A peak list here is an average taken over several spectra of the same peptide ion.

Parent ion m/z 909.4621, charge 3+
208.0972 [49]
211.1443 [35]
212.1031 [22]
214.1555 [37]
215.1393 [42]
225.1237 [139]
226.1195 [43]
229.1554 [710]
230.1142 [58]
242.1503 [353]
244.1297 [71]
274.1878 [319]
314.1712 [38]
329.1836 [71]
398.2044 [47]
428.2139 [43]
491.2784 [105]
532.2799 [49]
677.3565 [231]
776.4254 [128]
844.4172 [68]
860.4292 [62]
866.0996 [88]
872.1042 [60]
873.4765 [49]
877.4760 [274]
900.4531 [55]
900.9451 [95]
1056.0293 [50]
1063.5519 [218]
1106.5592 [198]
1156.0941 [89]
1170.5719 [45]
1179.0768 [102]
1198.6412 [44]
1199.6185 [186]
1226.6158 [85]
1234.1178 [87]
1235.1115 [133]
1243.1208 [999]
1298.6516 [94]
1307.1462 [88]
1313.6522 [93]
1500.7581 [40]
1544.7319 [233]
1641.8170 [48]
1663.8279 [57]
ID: IQSSVTTRPDISQSYWTVWGMRK
ID confidence: high, 99%
Modifications: none
Theoretical neutral mass: 2725.3646 Da
Intensity explained: 62%
Bonds covered: 16 of 22
Protein's organism: Escherichia coli
Residues whose order the peaks leave open: T7-R8, P9-D10, S12-Q13, G20-K23
Fragment annotation: 491.28 [y4], 677.36 [y5], 776.43 [y6], 877.48 [y7], 1063.55 [y8], 532.28 [y8++], 1226.62 [y9], 1313.65 [y10], 1641.82 [y13], 1056.03 [y17++], 1106.56 [y18++], 1156.09 [y19++], 1199.62 [y20++], 1243.12 [y21++], 1307.15 [y22++], 242.15 [b2], 329.18 [b3], 873.48 [b8], 1198.64 [b11], 1500.76 [b14], 1663.83 [b15], 1234.12 [y21-H2O++], 1298.65 [y22-NH3++], 225.12 [b2-NH3], 398.20 [b4-H2O], 214.16 [a2]

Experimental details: Sample species: Escherichia coli. Fragmentation was carried out by HCD.